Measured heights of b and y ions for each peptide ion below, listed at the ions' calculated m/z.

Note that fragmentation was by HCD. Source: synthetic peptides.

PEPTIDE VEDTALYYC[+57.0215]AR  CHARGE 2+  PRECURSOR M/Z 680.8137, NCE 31
BEGIN PEAKS
'175.119': 13 "y1"
'229.118': 42 "b2"
'246.156': 4 "y2"
'344.145': 19 "b3"
'406.187': 18 "y3"
'445.193': 9 "b4"
'516.230': 10 "b5"
'569.250': 48 "y4"
'629.314': 3 "b6"
'631.280': 3 "y10++"
'732.313': 100 "y5"
'792.377': 2 "b7"
'845.397': 84 "y6"
'916.435': 46 "y7"
'1017.482': 32 "y8"
'1132.509': 73 "y9"
'1261.552': 12 "y10"
END PEAKS

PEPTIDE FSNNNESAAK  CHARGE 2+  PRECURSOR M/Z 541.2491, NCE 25
BEGIN PEAKS
'147.113': 30 "y1"
'218.150': 26 "y2"
'235.108': 64 "b2"
'289.187': 19 "y3"
'376.219': 16 "y4"
'424.199': 55 "y8++"
'467.715': 34 "y9++"
'505.262': 20 "y5"
'619.305': 26 "y6"
'733.348': 41 "y7"
'847.390': 100 "y8"
'934.422': 73 "y9"
END PEAKS

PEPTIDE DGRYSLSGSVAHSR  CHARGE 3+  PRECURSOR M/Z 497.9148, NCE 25
BEGIN PEAKS
'175.119': 14 "y1"
'200.109': 12 "y3++"
'235.627': 25 "y4++"
'262.151': 10 "y2"
'285.161': 15 "y5++"
'328.677': 12 "y6++"
'357.188': 20 "y7++"
'399.210': 42 "y3"
'400.704': 26 "y8++"
'462.215': 21 "b9++"
'470.247': 100 "y4"
'511.749': 7 "b10++"
'569.315': 29 "y5"
'579.252': 17 "b5"
'582.294': 10 "y11++"
'656.347': 13 "y6"
'692.336': 21 "b6"
'713.369': 28 "y7"
'779.368': 9 "b7"
'800.401': 15 "y8"
'836.390': 14 "b8"
'923.422': 38 "b9"
END PEAKS

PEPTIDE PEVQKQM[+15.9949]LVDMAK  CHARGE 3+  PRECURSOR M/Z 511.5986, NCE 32
BEGIN PEAKS
'147.113': 100 "y1"
'218.150': 33 "y2"
'227.103': 96 "b2"
'326.171': 21 "b3"
'349.190': 59 "y3"
'454.230': 27 "b4"
'464.217': 36 "y4"
'476.236': 18 "y8++"
'540.283': 30 "y9++"
'563.286': 31 "y5"
'592.803': 32 "b10++"
'604.312': 30 "y10++"
'653.846': 68 "y11++"
'676.370': 43 "y6"
'718.368': 70 "y12++"
'823.405': 16 "y7"
'951.464': 13 "y8"
END PEAKS

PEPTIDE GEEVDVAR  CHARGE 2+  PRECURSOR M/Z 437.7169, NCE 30
BEGIN PEAKS
'175.119': 13 "y1"
'187.071': 73 "b2"
'230.629': 1 "y4++"
'246.156': 25 "y2"
'280.164': 2 "y5++"
'316.114': 23 "b3"
'344.685': 1 "y6++"
'345.224': 36 "y3"
'415.182': 1 "b4"
'460.251': 82 "y4"
'530.209': 1 "b5"
'559.320': 68 "y5"
'688.362': 100 "y6"
END PEAKS

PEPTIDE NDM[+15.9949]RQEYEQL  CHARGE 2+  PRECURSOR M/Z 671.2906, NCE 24
BEGIN PEAKS
'260.160': 29 "y2"
'477.193': 15 "b7++"
'533.214': 15 "b4"
'541.714': 40 "b8++"
'605.743': 76 "b9++"
'661.272': 10 "b5"
'790.315': 41 "b6"
'953.378': 73 "b7"
'1082.421': 100 "b8"
'1210.479': 9 "b9"
END PEAKS

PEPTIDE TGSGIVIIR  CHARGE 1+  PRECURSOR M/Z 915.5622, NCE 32
BEGIN PEAKS
'175.119': 100 "y1"
'288.203': 23 "y2"
'303.130': 23 "b4"
'401.287': 14 "y3"
'416.214': 55 "b5"
'500.355': 7 "y4"
'515.282': 74 "b6"
'628.366': 36 "b7"
'670.461': 7 "y6"
'814.515': 8 "y8"
END PEAKS

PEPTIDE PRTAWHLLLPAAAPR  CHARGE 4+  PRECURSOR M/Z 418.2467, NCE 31
BEGIN PEAKS
'127.584': 1 "b2++"
'136.589': 3 "y2++"
'172.108': 1 "y3++"
'175.119': 16 "y1"
'207.627': 1 "y4++"
'254.161': 2 "b2"
'272.172': 36 "y2"
'288.161': 1 "b7+++"
'291.672': 9 "y6++"
'325.856': 1 "b8+++"
'343.209': 23 "y3"
'375.196': 63 "b6++"
'395.901': 1 "b10+++"
'414.246': 75 "y4"
'426.246': 2 "b4"
'431.738': 100 "b7++"
'485.283': 30 "y5"
'488.280': 100 "b8++"
'544.822': 52 "b9++"
'582.336': 7 "y6"
'593.348': 4 "b10++"
'612.325': 3 "b5"
'628.867': 5 "b11++"
'664.385': 1 "b12++"
'749.384': 8 "b6"
'862.468': 3 "b7"
'975.552': 2 "b8"
'1088.636': 2 "b9"
END PEAKS

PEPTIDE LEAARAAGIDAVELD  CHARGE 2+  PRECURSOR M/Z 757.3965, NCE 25
BEGIN PEAKS
'134.045': 22 "y1"
'243.134': 30 "b2"
'247.129': 68 "y2"
'314.171': 5 "b3"
'370.706': 1 "b8++"
'376.171': 29 "y3"
'385.208': 1 "b4"
'427.248': 2 "b9++"
'475.240': 7 "y4"
'484.762': 29 "b10++"
'520.280': 91 "b11++"
'541.309': 7 "b5"
'546.277': 2 "y5"
'569.814': 62 "b12++"
'612.346': 7 "b6"
'634.336': 100 "b13++"
'661.304': 5 "y6"
'683.383': 20 "b7"
'690.878': 10 "b14++"
'740.405': 6 "b8"
'774.388': 1 "y7"
'831.409': 2 "y8"
'853.489': 34 "b9"
'902.447': 1 "y9"
'968.516': 16 "b10"
'973.484': 1 "y10"
'1039.553': 39 "b11"
'1129.585': 1 "y11"
'1138.621': 58 "b12"
'1200.622': 1 "y12"
'1267.664': 58 "b13"
'1271.659': 3 "y13"
END PEAKS

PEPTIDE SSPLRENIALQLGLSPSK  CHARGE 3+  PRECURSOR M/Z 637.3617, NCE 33
BEGIN PEAKS
'147.113': 36 "y1"
'175.071': 18 "b2"
'234.145': 13 "y2"
'331.198': 65 "y3"
'351.213': 7 "y7++"
'392.701': 7 "b7++"
'418.230': 38 "y4"
'449.243': 19 "b8++"
'484.762': 20 "b9++"
'531.314': 13 "y5"
'541.304': 12 "b10++"
'541.309': 12 "b5"
'588.335': 100 "y6"
'605.333': 12 "b11++"
'670.352': 7 "b6"
'701.419': 65 "y7"
'784.395': 28 "b7"
'829.478': 20 "y8"
'868.507': 25 "y16++"
'897.479': 23 "b8"
'968.516': 42 "b9"
'1209.659': 8 "b11"
END PEAKS

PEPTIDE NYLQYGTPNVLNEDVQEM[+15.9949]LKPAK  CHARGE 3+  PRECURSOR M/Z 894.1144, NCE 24
BEGIN PEAKS
'147.113': 2 "y1"
'278.114': 59 "b2"
'315.203': 20 "y3"
'391.198': 62 "b3"
'443.298': 3 "y4"
'519.256': 17 "b4"
'556.382': 1 "y5"
'587.810': 1 "y10++"
'682.320': 14 "b5"
'703.417': 2 "y6"
'709.353': 2 "y12++"
'739.341': 3 "b6"
'765.895': 2 "y13++"
'815.429': 2 "y14++"
'840.389': 5 "b7"
'872.451': 3 "y15++"
'920.977': 56 "y16++"
'960.518': 3 "y8"
'971.501': 15 "y17++"
'1000.012': 85 "y18++"
'1059.587': 2 "y9"
'1081.544': 100 "y19++"
'1145.573': 52 "y20++"
'1150.553': 3 "b10"
'1174.614': 3 "y10"
'1202.115': 26 "y21++"
'1263.637': 1 "b11"
'1303.656': 2 "y11"
'1417.699': 5 "y12"
'1530.783': 5 "y13"
'1840.947': 2 "y16"
'1848.876': 2 "b16"
END PEAKS

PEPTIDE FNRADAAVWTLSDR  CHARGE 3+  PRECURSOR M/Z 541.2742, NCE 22
BEGIN PEAKS
'175.119': 5 "y1"
'245.132': 1 "b4++"
'245.635': 1 "y4++"
'262.119': 1 "b2"
'290.146': 5 "y2"
'296.158': 9 "y5++"
'338.164': 2 "b6++"
'373.683': 18 "b7++"
'377.178': 44 "y3"
'389.198': 62 "y6++"
'418.220': 2 "b3"
'423.217': 22 "b8++"
'438.732': 7 "y7++"
'489.257': 1 "b4"
'490.262': 66 "y4"
'516.257': 23 "b9++"
'566.780': 16 "b10++"
'591.310': 100 "y5"
'604.284': 4 "b5"
'666.838': 1 "b12++"
'675.321': 7 "b6"
'680.852': 1 "y12++"
'737.873': 17 "y13++"
'746.358': 68 "b7"
'777.389': 76 "y6"
'845.426': 86 "b8"
'876.457': 6 "y7"
'947.495': 1 "y8"
'1031.506': 8 "b9"
'1132.553': 1 "b10"
'1133.559': 1 "y10"
END PEAKS

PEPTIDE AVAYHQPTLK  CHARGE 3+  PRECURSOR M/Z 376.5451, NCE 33
BEGIN PEAKS
'147.113': 77 "y1"
'171.113': 43 "b2"
'229.652': 2 "y4++"
'242.150': 2 "b3"
'260.197': 36 "y2"
'335.669': 3 "b6++"
'361.245': 15 "y3"
'362.211': 78 "y6++"
'443.743': 20 "y7++"
'458.297': 100 "y4"
'479.261': 15 "y8++"
'542.272': 3 "b5"
'586.356': 16 "y5"
'723.415': 31 "y6"
'886.478': 7 "y7"
'957.515': 2 "y8"
END PEAKS